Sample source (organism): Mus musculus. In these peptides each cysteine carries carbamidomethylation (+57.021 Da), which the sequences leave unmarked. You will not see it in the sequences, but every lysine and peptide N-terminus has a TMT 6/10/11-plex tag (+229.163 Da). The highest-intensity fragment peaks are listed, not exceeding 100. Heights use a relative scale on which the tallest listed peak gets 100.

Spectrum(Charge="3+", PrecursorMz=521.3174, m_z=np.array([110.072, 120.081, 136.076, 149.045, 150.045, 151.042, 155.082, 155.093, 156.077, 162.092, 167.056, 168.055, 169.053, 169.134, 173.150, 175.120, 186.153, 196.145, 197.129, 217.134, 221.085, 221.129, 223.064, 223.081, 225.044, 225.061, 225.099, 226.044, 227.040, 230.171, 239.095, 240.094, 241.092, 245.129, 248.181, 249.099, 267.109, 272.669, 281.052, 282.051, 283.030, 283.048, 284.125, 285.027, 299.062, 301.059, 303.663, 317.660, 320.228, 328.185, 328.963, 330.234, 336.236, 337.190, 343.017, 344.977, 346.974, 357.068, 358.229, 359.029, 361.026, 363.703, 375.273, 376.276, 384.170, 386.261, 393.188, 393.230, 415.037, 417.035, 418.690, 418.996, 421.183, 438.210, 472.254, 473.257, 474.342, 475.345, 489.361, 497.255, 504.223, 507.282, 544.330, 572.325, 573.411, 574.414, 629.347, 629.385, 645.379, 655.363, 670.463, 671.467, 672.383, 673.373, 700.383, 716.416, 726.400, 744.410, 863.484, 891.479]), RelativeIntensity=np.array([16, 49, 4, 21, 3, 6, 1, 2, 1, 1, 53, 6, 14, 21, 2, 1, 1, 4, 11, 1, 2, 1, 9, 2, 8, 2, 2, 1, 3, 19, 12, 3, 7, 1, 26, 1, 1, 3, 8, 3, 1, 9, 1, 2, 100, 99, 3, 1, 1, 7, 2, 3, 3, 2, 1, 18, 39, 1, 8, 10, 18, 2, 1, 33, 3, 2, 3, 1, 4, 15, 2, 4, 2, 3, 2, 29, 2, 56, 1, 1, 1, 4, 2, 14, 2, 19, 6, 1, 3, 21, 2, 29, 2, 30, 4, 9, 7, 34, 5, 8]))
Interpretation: QN(deam)VTAFPVVK
Confidence: 0.95
Alternative assignments: Q(deam)NVTAFPVVK - 0.05
The doubt is over which residue is modified.
Chemical formula: C67[13C]8H122N14[15N]2O19 | Monoisotopic mass: 1560.9281 Da | Error: +1.4 ppm | Intensity explained: 37% | Cleavages seen: 9 of 9 | Residues the ladder does not order: none
Peak labels for the leading candidate: 376.276 is y1, 475.345 is y2, 574.414 is y3, 671.467 is y4, 336.236 is y4++, 358.229 is b1, 473.257 is b2, 572.325 is b3, 673.373 is b4, 744.410 is b5, 891.479 is b6, 655.363 is b4-H2O, 726.400 is b5-H2O, 330.234 is a1, 544.330 is a3, 645.379 is a4, 716.416 is a5, 863.484 is a6, 120.081 is imm F, 230.171 is tag ion